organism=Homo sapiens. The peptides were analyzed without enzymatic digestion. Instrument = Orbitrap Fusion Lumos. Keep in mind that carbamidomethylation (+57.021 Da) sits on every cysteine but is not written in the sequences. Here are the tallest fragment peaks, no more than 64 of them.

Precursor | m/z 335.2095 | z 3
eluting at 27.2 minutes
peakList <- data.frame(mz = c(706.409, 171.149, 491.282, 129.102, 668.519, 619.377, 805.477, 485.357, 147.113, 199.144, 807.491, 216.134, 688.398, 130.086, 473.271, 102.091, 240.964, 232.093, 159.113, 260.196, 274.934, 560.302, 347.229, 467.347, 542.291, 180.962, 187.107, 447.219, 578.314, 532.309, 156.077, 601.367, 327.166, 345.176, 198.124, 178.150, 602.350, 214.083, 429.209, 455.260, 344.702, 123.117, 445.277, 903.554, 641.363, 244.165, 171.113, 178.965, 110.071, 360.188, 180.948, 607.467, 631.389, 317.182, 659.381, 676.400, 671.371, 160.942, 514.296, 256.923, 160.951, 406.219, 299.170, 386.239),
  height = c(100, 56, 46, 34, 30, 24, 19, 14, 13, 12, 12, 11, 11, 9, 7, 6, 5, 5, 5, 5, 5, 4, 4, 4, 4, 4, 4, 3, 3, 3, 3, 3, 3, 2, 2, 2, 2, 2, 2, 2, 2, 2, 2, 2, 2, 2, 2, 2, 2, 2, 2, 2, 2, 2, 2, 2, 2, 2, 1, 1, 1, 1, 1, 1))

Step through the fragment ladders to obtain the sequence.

For the precursor at m/z 335.2095 in charge state 3+, the neutral mass is 1002.607 Da.

y series (read from the C-terminus; start 19.018, water plus a proton):
y1 147.113: +128.095 = K
y2 260.196: +113.083 = L/I
y3 347.229: +87.033 = S
y5 491.282: +144.053 = a gap that fits G + S (order open)
y6 619.377: +128.095 = K
y7 706.409: +87.032 = S
y8 805.477: +99.068 = V
Last y ion to MH+: 198.14 = a gap consistent with V + V

So far the sequence reads {198.14}VSK{144.053}SLK, with masses in place of the unread parts. L stands for leucine or isoleucine, which have the same mass.

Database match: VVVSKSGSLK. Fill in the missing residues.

Gap 198.14 -> VV (198.137)
Gap 144.053 -> SG (144.053)
Calculated mass 1002.607 Da; observed 1002.607 Da.

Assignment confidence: 99%
Identified fragments:
129.10 → y(1)-H2O
130.09 → y(1)-NH3
147.11 → y(1)
159.11 → VS-CO internal
171.15 → a(2)
187.11 → VS internal
198.12 → SK-H2O internal
199.14 → b(2)
214.08 → SGS-H2O internal
216.13 → SK internal
232.09 → SGS internal
260.20 → y(2)
344.70 → y(7)-H2O²⁺
345.18 → SGSL internal
347.23 → y(3)
360.19 → SKSG internal
386.24 → y(4)-H2O
473.27 → y(5)-H2O
491.28 → y(5)
601.37 → y(6)-H2O
602.35 → y(6)-NH3
619.38 → y(6)
688.40 → y(7)-H2O
706.41 → y(7)
805.48 → y(8)